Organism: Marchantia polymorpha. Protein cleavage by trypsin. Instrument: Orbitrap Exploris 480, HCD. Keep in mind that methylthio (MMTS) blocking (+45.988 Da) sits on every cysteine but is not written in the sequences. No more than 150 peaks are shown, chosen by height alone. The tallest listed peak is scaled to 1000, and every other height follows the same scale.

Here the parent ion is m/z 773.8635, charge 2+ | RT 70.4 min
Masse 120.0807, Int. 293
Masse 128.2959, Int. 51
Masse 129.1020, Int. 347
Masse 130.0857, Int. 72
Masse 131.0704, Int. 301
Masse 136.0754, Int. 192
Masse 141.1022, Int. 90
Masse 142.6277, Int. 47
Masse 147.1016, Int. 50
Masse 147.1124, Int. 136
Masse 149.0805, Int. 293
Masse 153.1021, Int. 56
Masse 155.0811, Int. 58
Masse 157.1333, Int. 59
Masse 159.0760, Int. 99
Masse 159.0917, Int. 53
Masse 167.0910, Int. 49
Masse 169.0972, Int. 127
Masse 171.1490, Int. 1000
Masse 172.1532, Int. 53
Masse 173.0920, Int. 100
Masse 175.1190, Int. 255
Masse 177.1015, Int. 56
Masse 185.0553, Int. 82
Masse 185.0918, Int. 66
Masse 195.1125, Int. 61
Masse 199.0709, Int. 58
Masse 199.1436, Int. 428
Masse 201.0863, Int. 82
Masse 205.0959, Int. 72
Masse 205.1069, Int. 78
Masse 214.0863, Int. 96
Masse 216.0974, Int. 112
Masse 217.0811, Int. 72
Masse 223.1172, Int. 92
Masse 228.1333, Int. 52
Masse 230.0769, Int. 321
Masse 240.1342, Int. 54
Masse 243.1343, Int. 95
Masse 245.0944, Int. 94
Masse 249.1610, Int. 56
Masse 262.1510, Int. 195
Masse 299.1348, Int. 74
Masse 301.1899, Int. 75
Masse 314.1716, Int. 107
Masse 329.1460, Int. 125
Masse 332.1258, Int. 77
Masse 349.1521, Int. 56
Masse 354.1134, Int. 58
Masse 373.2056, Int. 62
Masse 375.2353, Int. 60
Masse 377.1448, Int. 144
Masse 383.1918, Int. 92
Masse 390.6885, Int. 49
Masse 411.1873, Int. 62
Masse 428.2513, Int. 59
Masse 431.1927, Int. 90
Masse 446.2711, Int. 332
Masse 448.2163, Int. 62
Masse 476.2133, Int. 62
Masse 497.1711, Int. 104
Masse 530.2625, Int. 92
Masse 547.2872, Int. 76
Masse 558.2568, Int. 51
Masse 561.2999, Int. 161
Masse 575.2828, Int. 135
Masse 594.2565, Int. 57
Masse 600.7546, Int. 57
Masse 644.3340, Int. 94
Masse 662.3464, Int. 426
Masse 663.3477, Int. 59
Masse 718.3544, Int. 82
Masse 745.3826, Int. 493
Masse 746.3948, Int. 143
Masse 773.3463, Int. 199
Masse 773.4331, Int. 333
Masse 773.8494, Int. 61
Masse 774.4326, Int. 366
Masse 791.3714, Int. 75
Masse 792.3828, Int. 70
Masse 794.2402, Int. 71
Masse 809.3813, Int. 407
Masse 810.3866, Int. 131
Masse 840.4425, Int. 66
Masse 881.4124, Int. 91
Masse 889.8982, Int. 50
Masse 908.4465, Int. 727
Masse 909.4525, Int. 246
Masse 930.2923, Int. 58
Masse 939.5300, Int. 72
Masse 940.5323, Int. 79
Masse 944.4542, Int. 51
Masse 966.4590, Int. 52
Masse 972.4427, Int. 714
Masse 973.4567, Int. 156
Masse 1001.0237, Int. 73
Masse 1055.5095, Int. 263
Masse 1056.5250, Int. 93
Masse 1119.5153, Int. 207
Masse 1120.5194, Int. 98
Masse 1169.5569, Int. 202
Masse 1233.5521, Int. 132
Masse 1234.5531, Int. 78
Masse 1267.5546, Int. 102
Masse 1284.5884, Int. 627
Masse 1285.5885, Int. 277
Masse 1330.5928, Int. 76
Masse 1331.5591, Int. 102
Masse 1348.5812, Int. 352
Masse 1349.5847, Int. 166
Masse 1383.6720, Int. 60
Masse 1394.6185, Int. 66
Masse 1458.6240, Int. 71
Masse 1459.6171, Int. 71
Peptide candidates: {"VVDNFYM(ox)TDAISR": "99%"}
Molecular formula: C67H103N17O23S
Calculated monoisotopic mass: 1545.7133 Da
Share of listed intensity explained: 60%
Bonds covered: 11 of 12
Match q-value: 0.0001
Protein match: NADH dehydrogenase [ubiquinone] iron-sulfur protein 1, mitochondrial (AXG93_2423s1290, A0A176VNQ2)
Measured neutral mass: 1545.712 Da
Residues the ladder does not order: none
Fragment matches: a2+ = 171.1490; y8-CH4SO+ = 908.4465; y8+ = 972.4427; y11-CH4SO+ = 1284.5884; y7-CH4SO+ = 745.3826; b2+ = 199.1436; y6+ = 662.3464; y7+ = 809.3813; y11+ = 1348.5812; y4+ = 446.2711; internal-DN = 230.0769; imm. F = 120.0807; y11-CH4SO+ iso1 = 1285.5885; y9-CH4SO+ = 1055.5095; y1+ = 175.1190; y8-CH4SO+ iso1 = 909.4525; y9+ = 1119.5153; y10-CH4SO+ = 1169.5569; y2+ = 262.1510; imm. Y = 136.0754; y11+ iso1 = 1349.5847; y5+ = 561.2999; internal-DNF = 377.1448; b5+ = 575.2828; y10+ = 1233.5521; y7+ iso1 = 810.3866; internal-VDN = 329.1460; b3+ = 314.1716; b11-H2O+ = 1267.5546; y11-NH3+ = 1331.5591; y9+ iso1 = 1120.5194; y6-H2O+ = 644.3340; y10+ iso1 = 1234.5531; a5+ = 547.2872; y7-H2O+ = 791.3714; internal-TD = 217.0811; internal-VDNF = 476.2133; b4-NH3+ = 411.1873; y3+ = 375.2353; y6+ iso1 = 663.3477; internal-TD-H2O = 199.0709; a2+ iso1 = 172.1532; b5-NH3+ = 558.2568